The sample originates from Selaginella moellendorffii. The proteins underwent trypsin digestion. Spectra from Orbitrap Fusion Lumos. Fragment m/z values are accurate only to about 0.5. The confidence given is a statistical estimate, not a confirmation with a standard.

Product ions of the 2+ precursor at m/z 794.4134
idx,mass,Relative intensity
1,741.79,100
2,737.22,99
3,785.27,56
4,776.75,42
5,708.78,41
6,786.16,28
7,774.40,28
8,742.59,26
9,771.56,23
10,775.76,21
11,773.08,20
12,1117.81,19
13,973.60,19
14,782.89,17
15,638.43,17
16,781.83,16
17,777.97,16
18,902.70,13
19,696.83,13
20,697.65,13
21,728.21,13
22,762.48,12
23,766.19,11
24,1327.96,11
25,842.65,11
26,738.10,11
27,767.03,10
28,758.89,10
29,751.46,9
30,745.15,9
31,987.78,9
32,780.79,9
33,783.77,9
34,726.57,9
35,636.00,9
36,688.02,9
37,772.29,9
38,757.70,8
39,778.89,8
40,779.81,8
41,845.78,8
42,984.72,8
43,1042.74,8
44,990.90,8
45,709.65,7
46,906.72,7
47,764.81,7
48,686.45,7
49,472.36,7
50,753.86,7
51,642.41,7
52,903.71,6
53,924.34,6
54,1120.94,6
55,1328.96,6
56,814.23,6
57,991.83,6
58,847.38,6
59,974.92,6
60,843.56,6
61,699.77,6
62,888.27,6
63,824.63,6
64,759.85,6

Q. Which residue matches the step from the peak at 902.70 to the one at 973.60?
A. Between the peaks lies a gap of 70.90, matching alanine (A), for which the residue mass is 71.04.

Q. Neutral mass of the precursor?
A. Subtract 1.00728 from the m/z and multiply the result by 2: 1586.812 Da.

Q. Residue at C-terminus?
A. Residue: lysine (K).

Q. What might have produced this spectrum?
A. DGPPTFAKPAMTINK (confidence 99%)

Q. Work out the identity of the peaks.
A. [(686.45, "b(7)"), (708.78, "y(13)^2+"), (737.22, "y(14)^2+"), (774.40, "y(7)"), (785.27, "parent-H2O^2+"), (902.70, "y(8)"), (903.71, "y(8) isotope"), (973.60, "y(9)")]

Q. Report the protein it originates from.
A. Ribulose bisphosphate carboxylase/oxygenase activase, chloroplastic (SELMODRAFT_445595, D8SJU9), residues 383 to 397; it is shared, with other genes numbering 1.